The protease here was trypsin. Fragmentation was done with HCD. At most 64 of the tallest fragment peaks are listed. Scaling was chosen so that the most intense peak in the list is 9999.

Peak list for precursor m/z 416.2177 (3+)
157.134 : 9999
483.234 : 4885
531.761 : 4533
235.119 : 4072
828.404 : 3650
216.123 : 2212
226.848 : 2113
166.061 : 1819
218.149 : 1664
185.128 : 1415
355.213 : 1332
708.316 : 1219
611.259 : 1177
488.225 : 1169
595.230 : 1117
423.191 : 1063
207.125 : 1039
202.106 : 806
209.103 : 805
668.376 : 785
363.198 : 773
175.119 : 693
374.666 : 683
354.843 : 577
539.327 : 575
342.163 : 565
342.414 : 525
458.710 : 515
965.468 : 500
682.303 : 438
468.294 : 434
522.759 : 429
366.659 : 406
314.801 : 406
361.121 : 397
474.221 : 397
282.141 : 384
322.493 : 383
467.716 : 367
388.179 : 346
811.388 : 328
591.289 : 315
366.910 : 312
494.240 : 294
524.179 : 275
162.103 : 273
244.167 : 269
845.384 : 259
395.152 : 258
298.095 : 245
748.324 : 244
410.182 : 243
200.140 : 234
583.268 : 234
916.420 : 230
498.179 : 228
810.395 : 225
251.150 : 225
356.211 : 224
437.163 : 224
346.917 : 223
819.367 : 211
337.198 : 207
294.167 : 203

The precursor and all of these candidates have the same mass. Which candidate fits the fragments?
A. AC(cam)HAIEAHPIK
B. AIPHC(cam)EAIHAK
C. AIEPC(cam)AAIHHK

AIPHC(cam)EAIHAK, candidate B. Totals of matched b and y ions: 1 for A, 11 for B and 2 for C.

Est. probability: 99%
Explained peaks: 157.134 a2 | 185.128 b2 | 200.140 y2-H2O | 207.125 int(PH-CO) | 209.103 int(HA) | 218.149 y2 | 235.119 int(PH) | 251.150 int(IH) | 298.095 int(HC(cam)) | 322.493 y8+++ | 337.198 y3-H2O | 354.843 y9+++ | 355.213 y3 | 361.121 int(C(cam)EA) | 395.152 int(PHC(cam)) | 468.294 y4 | 474.221 y8-H2O++ | 483.234 y8++ | 498.179 int(HC(cam)EA) | 522.759 y9-H2O++ | 531.761 y9++ | 539.327 y5 | 595.230 int(PHC(cam)EA) | 668.376 y6 | 708.316 b6 | 810.395 y7-H2O | 811.388 y7-NH3 | 828.404 y7 | 965.468 y8